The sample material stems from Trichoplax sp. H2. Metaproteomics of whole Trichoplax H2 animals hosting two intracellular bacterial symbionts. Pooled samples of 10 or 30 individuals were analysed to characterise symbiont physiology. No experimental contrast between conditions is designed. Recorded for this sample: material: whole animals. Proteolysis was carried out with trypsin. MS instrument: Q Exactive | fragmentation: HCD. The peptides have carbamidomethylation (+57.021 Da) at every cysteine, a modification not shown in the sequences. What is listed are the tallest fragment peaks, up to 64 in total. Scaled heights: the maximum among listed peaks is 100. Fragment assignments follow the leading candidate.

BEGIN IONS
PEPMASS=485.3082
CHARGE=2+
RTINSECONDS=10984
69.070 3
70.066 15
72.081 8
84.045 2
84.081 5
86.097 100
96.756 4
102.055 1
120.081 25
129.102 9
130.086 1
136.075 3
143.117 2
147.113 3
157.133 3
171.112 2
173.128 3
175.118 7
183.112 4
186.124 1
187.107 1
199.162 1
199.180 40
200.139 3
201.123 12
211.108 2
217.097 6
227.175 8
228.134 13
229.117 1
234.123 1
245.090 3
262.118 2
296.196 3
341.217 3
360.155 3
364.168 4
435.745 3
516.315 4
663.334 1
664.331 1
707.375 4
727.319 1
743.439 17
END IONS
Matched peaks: y(1) (175.118); y(4) (516.315); y(7) (743.439); b(2) (227.175); b(4) (341.217); a(2) (199.180); internal-IG-28 (143.117); internal-IG (171.112); internal-VE-28 (201.123); internal-VE-18 (211.108); internal-IGG (228.134); internal-VE (229.117); imm. V (72.081); imm. E-18 (84.045); imm. L/I (86.097); imm. E (102.055)
Suggested sequence: LIGGILVER (prob. 0.98)
Modified residues: none | Calculated mass: 968.6019 Da | Precursor error: -0.0 ppm | Backbone bonds with an ion: 4 of 8